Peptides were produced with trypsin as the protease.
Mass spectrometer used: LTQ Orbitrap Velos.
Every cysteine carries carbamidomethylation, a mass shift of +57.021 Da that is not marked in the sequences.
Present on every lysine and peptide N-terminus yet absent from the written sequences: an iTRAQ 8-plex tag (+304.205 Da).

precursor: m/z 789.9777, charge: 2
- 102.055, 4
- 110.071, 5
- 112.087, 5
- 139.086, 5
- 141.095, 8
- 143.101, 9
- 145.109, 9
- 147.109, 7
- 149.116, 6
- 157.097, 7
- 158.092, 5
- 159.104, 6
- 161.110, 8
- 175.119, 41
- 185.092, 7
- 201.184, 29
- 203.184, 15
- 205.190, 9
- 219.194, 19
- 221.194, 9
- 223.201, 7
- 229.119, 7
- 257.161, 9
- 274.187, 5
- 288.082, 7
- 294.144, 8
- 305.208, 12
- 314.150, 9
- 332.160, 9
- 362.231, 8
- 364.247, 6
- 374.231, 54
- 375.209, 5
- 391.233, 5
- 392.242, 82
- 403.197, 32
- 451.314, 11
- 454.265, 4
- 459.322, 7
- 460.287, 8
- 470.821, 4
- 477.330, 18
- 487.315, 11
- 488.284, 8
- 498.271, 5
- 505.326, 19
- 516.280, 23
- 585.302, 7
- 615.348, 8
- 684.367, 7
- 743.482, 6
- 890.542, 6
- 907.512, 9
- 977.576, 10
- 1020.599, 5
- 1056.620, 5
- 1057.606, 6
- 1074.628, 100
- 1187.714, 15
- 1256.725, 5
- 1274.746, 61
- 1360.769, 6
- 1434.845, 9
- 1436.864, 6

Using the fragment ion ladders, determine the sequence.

The precursor ion at m/z 789.9777 carries charge 2+, so its neutral mass is 1577.941 Da.

y series, C-terminal end first, starting from the mass of water plus a proton (19.018):
y1 175.119: +156.101 = R
y2 274.187: +99.068 = V
y4 460.287: +186.100 = a gap that could be S + V
y ion 743.482: +283.195 = a gap of unknown composition
y ion 890.542: +147.060 = F
y ion 977.576: +87.034 = S
y ion 1074.628: +97.052 = P
y ion 1187.714: +113.086 = L/I
MH+ exceeds the last y ion by 391.23, corresponding to S with the terminal +304.21

Stepping through the b ions from the N-terminus, beginning from a proton (1.007):
b1 392.242: +391.235 = S with the terminal +304.21
b2 505.326: +113.084 = L/I
b ion 907.512: +402.186 = a gap of unknown composition
b ion 1020.599: +113.087 = L/I

Across the two ladders, b 907.512 to the complement of y 743.482: 71.04 = A
Across the two ladders, b 1020.599 to the complement of y 460.287: 99.07 = V

Result: SLPSFALV(186.100 Da)VR, incomplete where a mass is shown. Each L may be isoleucine.

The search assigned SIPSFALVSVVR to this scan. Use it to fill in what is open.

SV accounts for the 186.100 gap (calc. 186.100).
Its calculated mass is 1577.945 Da, and the precursor gives 1577.941.

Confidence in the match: very strong
Peak annotations:
1074.628 → y10
392.242 → b1
175.119 → y1
403.197 → int. PSFA
516.280 → int. PSFAL
505.326 → b2
477.330 → a2
1187.714 → y11
487.315 → b2-H2O
977.576 → y9
257.161 → y2-NH3
907.512 → b6
332.160 → int. PSF
314.150 → int. PSF-H2O
615.348 → int. PSFALV
460.287 → y4
157.097 → int. PS-CO
185.092 → int. PS
364.247 → a1
743.482 → y7
1057.606 → y10-NH3
890.542 → y8
274.187 → y2
1056.620 → y10-H2O
1020.599 → b7
112.087 → Imm-R-NH3
158.092 → y1-NH3